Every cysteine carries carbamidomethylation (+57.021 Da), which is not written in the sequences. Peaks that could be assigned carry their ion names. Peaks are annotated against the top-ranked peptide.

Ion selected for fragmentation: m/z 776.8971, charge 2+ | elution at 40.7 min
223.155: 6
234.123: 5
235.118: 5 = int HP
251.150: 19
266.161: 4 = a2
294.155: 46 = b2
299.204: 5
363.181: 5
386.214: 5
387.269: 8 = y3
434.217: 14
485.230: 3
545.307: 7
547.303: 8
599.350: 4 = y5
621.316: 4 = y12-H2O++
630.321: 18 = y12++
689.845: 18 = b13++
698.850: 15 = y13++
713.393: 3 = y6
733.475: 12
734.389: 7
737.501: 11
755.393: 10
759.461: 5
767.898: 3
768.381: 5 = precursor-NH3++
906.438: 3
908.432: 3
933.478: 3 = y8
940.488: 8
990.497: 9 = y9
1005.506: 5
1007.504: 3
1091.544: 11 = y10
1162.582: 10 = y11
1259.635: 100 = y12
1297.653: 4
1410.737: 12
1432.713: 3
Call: [+43.0058]-IHPATGGYNPDLVR
ID confidence: near certain, 99%
PTMs: carbamylation on the N-terminus
Elemental formula: C68H105N21O21
Precursor mass error: +0.2 ppm
Explained intensity: 62%
Backbone bonds with an ion: 10 of 13
Organism: Homo sapiens
Measured neutral mass: 1551.780 Da

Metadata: The sample comes from Homo sapiens. Sample details: strain: BT-474; material: cultured breast cancer cells; extract: full proteome, hydrophilic strong anion exchange fractionation; fraction: 7. Ions fragmented via HCD.